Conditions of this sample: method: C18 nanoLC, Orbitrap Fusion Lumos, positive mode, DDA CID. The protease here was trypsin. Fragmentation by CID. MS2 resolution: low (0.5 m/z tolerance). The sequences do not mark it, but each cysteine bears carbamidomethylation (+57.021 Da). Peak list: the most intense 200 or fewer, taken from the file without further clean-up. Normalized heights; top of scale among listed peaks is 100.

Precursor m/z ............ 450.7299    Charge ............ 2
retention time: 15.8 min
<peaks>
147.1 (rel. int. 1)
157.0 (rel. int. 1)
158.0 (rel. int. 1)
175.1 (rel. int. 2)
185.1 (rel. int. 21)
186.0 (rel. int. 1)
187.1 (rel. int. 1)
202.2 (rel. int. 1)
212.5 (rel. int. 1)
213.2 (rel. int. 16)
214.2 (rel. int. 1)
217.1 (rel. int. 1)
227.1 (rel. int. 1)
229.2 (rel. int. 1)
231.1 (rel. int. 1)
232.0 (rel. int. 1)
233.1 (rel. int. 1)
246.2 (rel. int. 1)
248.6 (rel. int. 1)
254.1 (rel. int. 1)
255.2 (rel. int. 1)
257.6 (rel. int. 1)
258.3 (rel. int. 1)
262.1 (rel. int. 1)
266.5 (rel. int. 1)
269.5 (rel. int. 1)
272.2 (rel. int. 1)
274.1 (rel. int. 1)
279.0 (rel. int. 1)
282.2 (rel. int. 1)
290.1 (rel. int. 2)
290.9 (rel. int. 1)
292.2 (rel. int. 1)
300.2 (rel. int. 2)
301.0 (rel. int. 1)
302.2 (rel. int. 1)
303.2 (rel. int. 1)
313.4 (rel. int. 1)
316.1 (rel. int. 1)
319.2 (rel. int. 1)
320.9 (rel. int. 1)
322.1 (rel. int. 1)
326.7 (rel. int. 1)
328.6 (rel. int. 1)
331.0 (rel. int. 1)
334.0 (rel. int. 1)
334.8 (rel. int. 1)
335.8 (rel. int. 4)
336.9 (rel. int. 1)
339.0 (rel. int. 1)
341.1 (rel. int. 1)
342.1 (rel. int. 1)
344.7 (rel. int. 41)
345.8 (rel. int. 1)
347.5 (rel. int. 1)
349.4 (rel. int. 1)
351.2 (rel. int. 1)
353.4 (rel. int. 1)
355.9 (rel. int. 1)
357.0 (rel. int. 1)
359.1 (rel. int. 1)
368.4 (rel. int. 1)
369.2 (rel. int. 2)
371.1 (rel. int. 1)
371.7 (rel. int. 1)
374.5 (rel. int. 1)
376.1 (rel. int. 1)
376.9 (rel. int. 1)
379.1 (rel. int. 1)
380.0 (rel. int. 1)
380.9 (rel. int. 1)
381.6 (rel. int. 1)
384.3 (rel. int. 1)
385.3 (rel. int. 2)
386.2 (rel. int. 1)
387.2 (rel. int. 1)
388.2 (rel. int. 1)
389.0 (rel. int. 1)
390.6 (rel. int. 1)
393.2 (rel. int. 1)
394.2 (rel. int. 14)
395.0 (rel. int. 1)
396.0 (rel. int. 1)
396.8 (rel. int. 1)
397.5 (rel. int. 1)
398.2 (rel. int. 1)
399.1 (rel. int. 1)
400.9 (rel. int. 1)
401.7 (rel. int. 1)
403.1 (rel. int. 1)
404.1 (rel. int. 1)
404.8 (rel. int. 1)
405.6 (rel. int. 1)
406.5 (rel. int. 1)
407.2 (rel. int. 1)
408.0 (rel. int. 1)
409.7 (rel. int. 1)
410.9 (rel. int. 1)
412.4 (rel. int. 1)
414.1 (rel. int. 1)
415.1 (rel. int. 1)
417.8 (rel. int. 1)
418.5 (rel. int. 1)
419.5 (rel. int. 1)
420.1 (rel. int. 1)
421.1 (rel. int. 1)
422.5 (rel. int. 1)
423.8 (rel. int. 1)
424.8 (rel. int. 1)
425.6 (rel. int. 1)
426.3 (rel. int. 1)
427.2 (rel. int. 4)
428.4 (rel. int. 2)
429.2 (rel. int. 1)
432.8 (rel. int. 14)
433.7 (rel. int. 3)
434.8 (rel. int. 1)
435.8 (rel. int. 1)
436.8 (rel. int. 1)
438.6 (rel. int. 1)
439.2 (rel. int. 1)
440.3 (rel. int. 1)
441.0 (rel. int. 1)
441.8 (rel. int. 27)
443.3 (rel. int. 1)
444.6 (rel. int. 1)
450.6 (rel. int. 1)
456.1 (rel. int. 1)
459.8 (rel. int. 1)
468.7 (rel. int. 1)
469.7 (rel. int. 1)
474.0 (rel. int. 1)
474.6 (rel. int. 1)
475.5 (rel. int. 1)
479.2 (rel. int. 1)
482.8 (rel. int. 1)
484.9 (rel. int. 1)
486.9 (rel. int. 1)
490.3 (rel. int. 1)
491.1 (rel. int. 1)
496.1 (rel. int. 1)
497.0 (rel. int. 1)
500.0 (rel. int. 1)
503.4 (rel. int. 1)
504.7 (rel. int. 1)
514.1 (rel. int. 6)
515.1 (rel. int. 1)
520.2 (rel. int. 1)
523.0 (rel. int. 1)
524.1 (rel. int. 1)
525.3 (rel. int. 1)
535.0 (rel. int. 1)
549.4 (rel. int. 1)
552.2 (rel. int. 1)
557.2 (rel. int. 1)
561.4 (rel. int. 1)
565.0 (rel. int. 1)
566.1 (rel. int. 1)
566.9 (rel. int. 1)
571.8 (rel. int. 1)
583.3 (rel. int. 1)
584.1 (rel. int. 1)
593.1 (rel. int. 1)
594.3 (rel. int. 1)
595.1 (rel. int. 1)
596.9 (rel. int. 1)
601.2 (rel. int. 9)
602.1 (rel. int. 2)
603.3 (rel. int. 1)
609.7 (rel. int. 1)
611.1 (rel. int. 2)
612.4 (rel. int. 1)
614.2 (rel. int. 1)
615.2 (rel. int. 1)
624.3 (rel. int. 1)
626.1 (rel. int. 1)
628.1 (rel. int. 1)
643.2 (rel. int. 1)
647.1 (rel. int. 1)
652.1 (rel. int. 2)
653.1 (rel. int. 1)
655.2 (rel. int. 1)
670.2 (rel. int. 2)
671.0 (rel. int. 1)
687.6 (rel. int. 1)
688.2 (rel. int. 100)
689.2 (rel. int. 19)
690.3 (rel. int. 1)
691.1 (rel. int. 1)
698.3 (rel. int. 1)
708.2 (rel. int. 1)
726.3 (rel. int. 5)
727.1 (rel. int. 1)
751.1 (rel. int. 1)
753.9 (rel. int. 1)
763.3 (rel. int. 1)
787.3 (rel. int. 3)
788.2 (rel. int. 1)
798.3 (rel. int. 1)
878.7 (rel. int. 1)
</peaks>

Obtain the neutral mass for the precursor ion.
Computed: 899.445 Da. Method: (m/z − 1.00728) × 2.

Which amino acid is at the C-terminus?
It is arginine (R).

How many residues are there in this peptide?
The peptide is 8 residues long.

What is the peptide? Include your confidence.
IVSSSHDR
ID confidence: high, 99%
Next best: nothing close

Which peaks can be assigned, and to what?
{"175.1": "y1", "185.1": "a2", "213.2": "b2", "300.2": "b3", "335.8": "y6-H2O^2", "344.7": "y6^2", "394.2": "y7^2", "427.2": "y3", "441.8": "precursor-H2O^2", "514.1": "y4", "515.1": "y4+i", "601.2": "y5", "602.1": "y5+i", "688.2": "y6", "689.2": "y6+i", "726.3": "b7", "727.1": "b7+i", "787.3": "y7", "788.2": "y7+i"}